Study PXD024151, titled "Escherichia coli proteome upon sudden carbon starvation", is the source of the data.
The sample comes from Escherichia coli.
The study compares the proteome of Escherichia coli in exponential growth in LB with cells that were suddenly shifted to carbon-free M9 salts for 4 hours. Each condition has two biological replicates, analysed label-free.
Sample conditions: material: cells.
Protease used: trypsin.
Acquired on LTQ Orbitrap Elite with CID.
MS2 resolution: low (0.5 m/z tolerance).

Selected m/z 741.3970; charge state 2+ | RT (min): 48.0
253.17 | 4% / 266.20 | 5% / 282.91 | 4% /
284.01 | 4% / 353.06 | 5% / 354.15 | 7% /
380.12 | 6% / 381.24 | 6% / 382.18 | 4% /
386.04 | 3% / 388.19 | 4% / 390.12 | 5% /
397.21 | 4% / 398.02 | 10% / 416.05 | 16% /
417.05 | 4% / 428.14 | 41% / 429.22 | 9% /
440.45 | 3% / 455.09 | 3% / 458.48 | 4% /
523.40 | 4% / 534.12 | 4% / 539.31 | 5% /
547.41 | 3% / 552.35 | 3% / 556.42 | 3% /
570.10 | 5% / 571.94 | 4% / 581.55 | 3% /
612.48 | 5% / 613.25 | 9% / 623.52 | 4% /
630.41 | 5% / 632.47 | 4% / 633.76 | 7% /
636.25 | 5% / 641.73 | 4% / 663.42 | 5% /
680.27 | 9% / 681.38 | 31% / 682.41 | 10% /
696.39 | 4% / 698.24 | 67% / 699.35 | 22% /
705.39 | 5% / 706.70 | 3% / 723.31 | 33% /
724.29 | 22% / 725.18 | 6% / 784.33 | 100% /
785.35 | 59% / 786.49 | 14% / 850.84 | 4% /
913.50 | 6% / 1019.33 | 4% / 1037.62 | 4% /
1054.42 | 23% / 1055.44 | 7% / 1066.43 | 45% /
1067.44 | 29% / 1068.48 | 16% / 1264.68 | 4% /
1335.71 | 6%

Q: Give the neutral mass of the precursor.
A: First m/z − 1.00728, then × 2: 1480.779 Da.

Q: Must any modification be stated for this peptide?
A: Modifications to report: none.

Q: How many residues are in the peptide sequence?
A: Peptide length = 14 residues.

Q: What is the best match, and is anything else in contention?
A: VTTNPGQPMQPIAK [99%]

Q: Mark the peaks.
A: 388.19 [a(4)]; 398.02 [b(4)-H2O]; 416.05 [b(4)]; 417.05 [b(4) M+1]; 428.14 [y(4)]; 429.22 [y(4) M+1]; 539.31 [y(5)-NH3]; 570.10 [b(6)]; 680.27 [b(7)-H2O]; 698.24 [b(7)]; 699.35 [b(7) M+1]; 784.33 [y(7)]; 785.35 [y(7) M+1]; 1054.42 [b(10)]; 1055.44 [b(10) M+1]; 1066.43 [y(10)]; 1067.44 [y(10) M+1]; 1335.71 [b(13)]

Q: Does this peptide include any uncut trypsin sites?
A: No missed sites.

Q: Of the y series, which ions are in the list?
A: y4, y7 and y10.